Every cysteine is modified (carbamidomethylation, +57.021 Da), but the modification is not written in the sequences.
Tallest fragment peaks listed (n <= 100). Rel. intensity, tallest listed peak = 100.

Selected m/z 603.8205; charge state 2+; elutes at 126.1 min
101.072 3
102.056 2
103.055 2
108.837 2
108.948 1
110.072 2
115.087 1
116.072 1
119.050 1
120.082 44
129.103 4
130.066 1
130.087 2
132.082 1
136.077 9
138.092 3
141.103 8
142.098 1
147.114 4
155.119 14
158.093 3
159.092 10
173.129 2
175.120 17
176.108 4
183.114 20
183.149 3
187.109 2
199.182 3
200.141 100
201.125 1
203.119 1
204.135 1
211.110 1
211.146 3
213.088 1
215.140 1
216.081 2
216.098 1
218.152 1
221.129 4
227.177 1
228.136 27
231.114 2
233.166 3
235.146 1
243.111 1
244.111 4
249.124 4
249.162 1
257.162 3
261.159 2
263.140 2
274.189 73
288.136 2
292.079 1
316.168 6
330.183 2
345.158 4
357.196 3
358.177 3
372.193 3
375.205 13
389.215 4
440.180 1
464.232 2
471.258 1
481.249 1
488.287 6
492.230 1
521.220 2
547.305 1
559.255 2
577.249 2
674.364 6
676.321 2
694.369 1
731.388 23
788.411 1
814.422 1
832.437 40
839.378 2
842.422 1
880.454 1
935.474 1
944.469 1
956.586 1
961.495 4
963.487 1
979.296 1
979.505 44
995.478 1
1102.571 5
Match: NLFTGWVDVR 99%
PTMs: none
Chemical formula: C56H83N15O15
Monoisotopic mass: 1205.6193 Da
Mass error: +5.9 ppm
Cleavages seen: 8 of 9
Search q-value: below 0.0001
Protein: Phosphoglycerate mutase (GPM1, P82612)
Measured neutral mass: 1205.626 Da
Peak identities:
  120.082 imm. F
  158.093 y1-NH3
  159.092 imm. W
  175.120 y1
  200.141 a2
  211.110 b2-NH3
  221.129 internal FT-CO
  228.136 b2
  231.114 internal FT-H2O
  233.166 internal LF-CO
  244.111 internal GW
  249.124 internal FT
  257.162 y2-NH3
  261.159 internal LF
  274.189 y2
  345.158 internal TGW
  357.196 b3-H2O
  358.177 b3-NH3
  372.193 y3-NH3
  375.205 b3
  389.215 y3
  471.258 y4-NH3
  481.249 y8-H2O^2+
  488.287 y4
  492.230 internal FTGW
  674.364 y5
  731.388 y6
  814.422 y7-H2O
  832.437 y7
  961.495 y8-H2O
  979.505 y8

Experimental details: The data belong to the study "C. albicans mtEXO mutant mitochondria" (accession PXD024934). The biological material was derived from Candida albicans. Experimental condition: material: isolated mitochondria; extract: FASP trypsin digest. Digestion was done with trypsin. Instrument and fragmentation method: LTQ Orbitrap Elite, HCD.